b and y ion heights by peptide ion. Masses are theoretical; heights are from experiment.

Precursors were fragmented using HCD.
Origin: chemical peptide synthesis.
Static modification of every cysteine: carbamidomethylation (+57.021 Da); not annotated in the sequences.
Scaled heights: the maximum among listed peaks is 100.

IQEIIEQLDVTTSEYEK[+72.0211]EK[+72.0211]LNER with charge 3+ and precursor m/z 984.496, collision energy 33
[175.119, 39] <y1>
[242.150, 58] <b2>
[304.162, 27] <y2>
[371.193, 100] <b3>
[418.204, 72] <y3>
[484.277, 58] <b4>
[530.785, 4] <y7++>
[531.289, 67] <y4>
[595.307, 8] <y8++>
[597.361, 25] <b5>
[726.403, 17] <b6>
[731.405, 69] <y5>
[854.462, 22] <b7>
[860.447, 67] <y6>
[967.546, 9] <b8>
[1060.563, 65] <y7>
[1082.573, 18] <b9>
[1181.641, 4] <b10>
[1189.606, 59] <y8>
[1282.689, 4] <b11>
[1352.669, 63] <y9>
[1481.712, 21] <y10>
[1568.744, 38] <y11>
[1669.792, 13] <y12>
[1770.839, 18] <y13>
[1984.935, 4] <y15>

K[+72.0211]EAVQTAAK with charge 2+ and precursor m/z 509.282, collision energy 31
[147.113, 96] <y1>
[218.150, 19] <y2>
[289.187, 24] <y3>
[309.184, 2] <y6++>
[330.166, 65] <b2>
[365.193, 15] <b6++>
[390.235, 36] <y4>
[401.203, 45] <b3>
[500.271, 74] <b4>
[518.293, 13] <y5>
[617.362, 31] <y6>
[628.330, 6] <b5>
[688.399, 100] <y7>
[729.378, 41] <b6>
[800.415, 6] <b7>
[817.441, 39] <y8>

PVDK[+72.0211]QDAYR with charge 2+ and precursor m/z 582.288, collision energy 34
[175.119, 19] <y1>
[197.128, 16] <b2>
[312.155, 11] <b3>
[338.182, 5] <y2>
[409.219, 19] <y3>
[426.714, 1] <y6++>
[484.228, 1] <y7++>
[512.271, 4] <b4>
[524.246, 12] <y4>
[533.762, 1] <y8++>
[640.330, 2] <b5>
[652.305, 17] <y5>
[755.357, 3] <b6>
[826.394, 1] <b7>
[852.421, 35] <y6>
[967.448, 100] <y7>
[1066.516, 39] <y8>

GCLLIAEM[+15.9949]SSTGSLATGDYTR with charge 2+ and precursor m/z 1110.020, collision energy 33
[175.119, 52] <y1>
[276.167, 19] <y2>
[331.143, 12] <b3>
[439.230, 100] <y3>
[444.228, 12] <b4>
[611.278, 61] <y5>
[712.326, 73] <y6>
[783.363, 77] <y7>
[896.447, 25] <y8>
[983.479, 27] <y9>
[1040.501, 60] <y10>
[1141.548, 42] <y11>
[1228.580, 47] <y12>
[1315.612, 58] <y13>
[1462.648, 20] <y14>
[1591.690, 13] <y15>
[1662.728, 26] <y16>

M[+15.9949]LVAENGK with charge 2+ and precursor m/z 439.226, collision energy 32
[147.113, 27] <y1>
[204.134, 16] <y2>
[261.127, 40] <b2>
[309.166, 1] <y6++>
[318.177, 27] <y3>
[360.195, 35] <b3>
[447.220, 27] <y4>
[518.257, 90] <y5>
[560.275, 11] <b5>
[617.325, 100] <y6>
[674.318, 1] <b6>
[730.409, 27] <y7>
[731.339, 2] <b7>

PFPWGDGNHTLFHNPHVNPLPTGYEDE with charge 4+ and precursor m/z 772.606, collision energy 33
[148.060, 52] <y1>
[245.128, 68] <b2>
[263.087, 100] <y2>
[342.181, 5] <b3>
[392.130, 5] <y3>
[585.282, 6] <b5>
[689.991, 25] <b18+++>
[700.309, 6] <b6>
[722.342, 9] <b19+++>
[792.387, 7] <b21+++>
[810.315, 25] <y7>
[927.927, 10] <b16++>
[977.461, 8] <b17++>
[1034.482, 18] <b18++>
[1139.551, 29] <b20++>

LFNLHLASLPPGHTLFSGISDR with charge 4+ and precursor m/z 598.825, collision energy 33
[175.119, 29] <y1>
[261.160, 8] <b2>
[377.178, 16] <y3>
[547.283, 16] <y5>
[595.302, 7] <y11++>
[625.346, 18] <b5>
[634.315, 21] <y6>
[643.828, 22] <y12++>
[692.354, 100] <y13++>
[781.384, 32] <y7>
[894.468, 26] <y8>
[896.499, 17] <b8>
[995.516, 27] <y9>
[1009.583, 8] <b9>
[1286.649, 16] <y12>
[1383.702, 12] <y13>

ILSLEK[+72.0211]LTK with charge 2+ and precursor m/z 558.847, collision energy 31
[147.113, 41] <y1>
[227.175, 47] <b2>
[248.160, 7] <y2>
[314.207, 10] <b3>
[345.705, 1] <y5++>
[361.245, 9] <y3>
[402.247, 3] <y6++>
[427.292, 1] <b4>
[502.305, 3] <y8++>
[556.334, 1] <b5>
[561.361, 8] <y4>
[690.403, 28] <y5>
[756.450, 2] <b6>
[803.487, 14] <y6>
[890.519, 100] <y7>
[1003.603, 22] <y8>

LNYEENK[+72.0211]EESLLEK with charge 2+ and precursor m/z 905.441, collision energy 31
[147.113, 28] <y1>
[228.134, 100] <b2>
[276.155, 27] <y2>
[389.239, 26] <y3>
[391.198, 19] <b3>
[482.225, 1] <b7++>
[502.324, 12] <y4>
[520.240, 9] <b4>
[524.282, 3] <y8++>
[546.746, 2] <b8++>
[581.304, 2] <y9++>
[589.356, 26] <y5>
[649.283, 3] <b5>
[710.346, 1] <y11++>
[711.325, 2] <b11++>
[718.398, 23] <y6>
[763.326, 3] <b6>
[767.867, 1] <b12++>
[791.878, 5] <y12++>
[832.388, 4] <b13++>
[847.441, 34] <y7>
[963.442, 7] <b7>
[1047.557, 18] <y8>
[1092.484, 2] <b8>
[1161.600, 30] <y9>
[1221.527, 1] <b9>
[1290.642, 36] <y10>
[1308.559, 1] <b10>
[1419.685, 22] <y11>
[1534.727, 1] <b12>
[1582.748, 12] <y12>

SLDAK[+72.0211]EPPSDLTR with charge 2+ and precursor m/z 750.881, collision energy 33
[175.119, 32] <y1>
[201.123, 17] <b2>
[316.150, 26] <b3>
[387.187, 19] <b4>
[389.251, 16] <y3>
[393.211, 5] <y7++>
[587.304, 7] <b5>
[688.362, 9] <y6>
[716.346, 8] <b6>
[785.415, 100] <y7>
[914.458, 23] <y8>
[1114.574, 14] <y9>
[1300.638, 6] <y11>

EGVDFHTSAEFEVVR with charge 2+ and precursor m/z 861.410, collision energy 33
[175.119, 33] <y1>
[187.071, 9] <b2>
[274.187, 12] <y2>
[286.140, 4] <b3>
[373.256, 10] <y3>
[401.167, 10] <b4>
[502.298, 7] <y4>
[587.796, 23] <y10++>
[649.367, 10] <y5>
[661.330, 8] <y11++>
[685.294, 14] <b6>
[718.844, 6] <y12++>
[778.409, 9] <y6>
[786.342, 8] <b7>
[849.446, 16] <y7>
[936.479, 61] <y8>
[1037.526, 100] <y9>
[1174.585, 54] <y10>
[1321.654, 11] <y11>
[1436.680, 6] <y12>

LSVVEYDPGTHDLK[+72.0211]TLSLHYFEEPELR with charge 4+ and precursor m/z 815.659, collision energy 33
[175.119, 22] <y1>
[201.123, 34] <b2>
[288.203, 28] <y2>
[300.192, 13] <b3>
[399.260, 3] <b4>
[514.298, 21] <y4>
[610.291, 16] <y9++>
[643.341, 10] <y5>
[710.349, 6] <y11++>
[733.708, 5] <y17+++>
[766.891, 5] <y12++>
[767.390, 3] <y18+++>
[772.384, 10] <y6>
[806.393, 7] <b7>
[817.415, 5] <y13++>
[818.748, 100] <y20+++>
[857.091, 6] <y21+++>
[911.445, 8] <y22+++>
[919.452, 35] <y7>
[948.464, 7] <b24+++>
[954.459, 15] <y23+++>
[974.015, 9] <y15++>
[987.482, 15] <y24+++>
[1020.505, 4] <y25+++>
[1031.528, 13] <y16++>
[1082.515, 48] <y8>
[1100.058, 12] <y17++>
[1150.582, 6] <y18++>
[1179.092, 7] <y19++>
[1219.574, 22] <y9>
[1227.619, 41] <y20++>
[1285.132, 4] <y21++>
[1332.658, 6] <y10>
[1366.664, 4] <y22++>
[1419.690, 8] <y11>
[1633.822, 4] <y13>

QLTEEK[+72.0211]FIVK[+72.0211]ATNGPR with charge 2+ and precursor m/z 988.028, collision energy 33
[175.119, 90] <y1>
[272.172, 30] <y2>
[615.321, 35] <y6>
[815.437, 75] <y7>
[914.505, 100] <y8>
[1027.589, 41] <y9>
[1174.658, 74] <y10>